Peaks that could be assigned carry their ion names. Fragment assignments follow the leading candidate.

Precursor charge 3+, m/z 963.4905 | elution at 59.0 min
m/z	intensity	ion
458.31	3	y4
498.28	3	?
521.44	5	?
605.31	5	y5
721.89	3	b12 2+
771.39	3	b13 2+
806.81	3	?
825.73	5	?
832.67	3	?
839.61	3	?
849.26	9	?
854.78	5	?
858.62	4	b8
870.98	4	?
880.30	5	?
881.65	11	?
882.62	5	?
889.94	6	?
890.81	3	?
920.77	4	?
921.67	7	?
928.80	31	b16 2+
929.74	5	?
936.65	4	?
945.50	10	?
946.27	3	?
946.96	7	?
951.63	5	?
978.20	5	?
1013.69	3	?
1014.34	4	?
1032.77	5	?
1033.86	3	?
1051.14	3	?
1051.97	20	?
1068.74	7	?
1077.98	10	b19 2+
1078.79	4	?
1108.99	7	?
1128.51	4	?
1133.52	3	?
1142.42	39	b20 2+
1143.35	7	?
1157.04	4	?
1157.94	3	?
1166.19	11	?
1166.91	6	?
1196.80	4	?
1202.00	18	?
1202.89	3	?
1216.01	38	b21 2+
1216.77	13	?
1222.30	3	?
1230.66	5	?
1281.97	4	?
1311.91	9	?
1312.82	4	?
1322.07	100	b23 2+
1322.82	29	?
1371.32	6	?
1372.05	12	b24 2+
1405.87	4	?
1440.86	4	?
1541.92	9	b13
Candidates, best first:
#1 AN[+0.9840]VLESSRLWREVAEDVAQEFPDVK 0.75
Measured neutral mass: 2887.450 Da

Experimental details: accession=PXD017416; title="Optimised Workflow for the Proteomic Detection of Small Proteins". Species: Bacillus subtilis subsp. subtilis str. 168. Conditions of this sample: strain: 168 trp+; material: cells (intracellular proteins); extract: Lys-C digest; method: LTQ Orbitrap Elite, CID. The spectra were recorded with CID fragmentation. Fragments were measured at unit resolution, so match them within 0.5 m/z.